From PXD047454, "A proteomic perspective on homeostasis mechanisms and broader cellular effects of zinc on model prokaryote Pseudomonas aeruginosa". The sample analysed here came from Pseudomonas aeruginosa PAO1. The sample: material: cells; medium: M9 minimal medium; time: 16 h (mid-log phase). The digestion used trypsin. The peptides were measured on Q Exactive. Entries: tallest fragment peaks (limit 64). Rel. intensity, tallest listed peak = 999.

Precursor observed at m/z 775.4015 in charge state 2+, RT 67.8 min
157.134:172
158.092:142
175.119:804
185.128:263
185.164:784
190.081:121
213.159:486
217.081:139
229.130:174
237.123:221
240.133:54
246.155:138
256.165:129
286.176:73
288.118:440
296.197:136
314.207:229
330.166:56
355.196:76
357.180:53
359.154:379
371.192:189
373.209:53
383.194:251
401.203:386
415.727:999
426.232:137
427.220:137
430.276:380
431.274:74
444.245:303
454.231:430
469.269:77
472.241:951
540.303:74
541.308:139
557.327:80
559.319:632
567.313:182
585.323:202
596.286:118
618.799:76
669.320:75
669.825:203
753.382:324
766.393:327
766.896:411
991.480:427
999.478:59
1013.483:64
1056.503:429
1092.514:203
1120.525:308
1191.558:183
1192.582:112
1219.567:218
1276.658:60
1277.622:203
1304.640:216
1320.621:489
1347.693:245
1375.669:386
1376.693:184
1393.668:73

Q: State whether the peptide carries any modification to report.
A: Negative.

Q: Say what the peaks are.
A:
y1 +R 175.12
y2 +A 246.16
y4 +AL 430.28
y5 +E 559.32
y7++ +RD 415.73
y11++ 618.80
y12++ +T 669.32
b2 +VI 213.16
b3 +T 314.21
b9 991.48
b10 +E 1120.53
b11 +A 1191.56
b11++ 596.29
b12 +L 1304.64
b13 +A 1375.67
y1-NH3 158.09
y2-NH3 229.13
y5-H2O 541.31
y9-NH3 999.48
y10-NH3 1056.50
y11-NH3 1219.57
y12-NH3 1320.62
b3-H2O 296.20
a2 185.16
a12 1276.66
a13 1347.69
parent-H2O++ 766.39
parent-NH3++ 766.90
AL-CO internal 157.13
AL internal 185.13
ALA internal 256.17

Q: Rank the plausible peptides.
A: VITYGADRDEALAR (99%)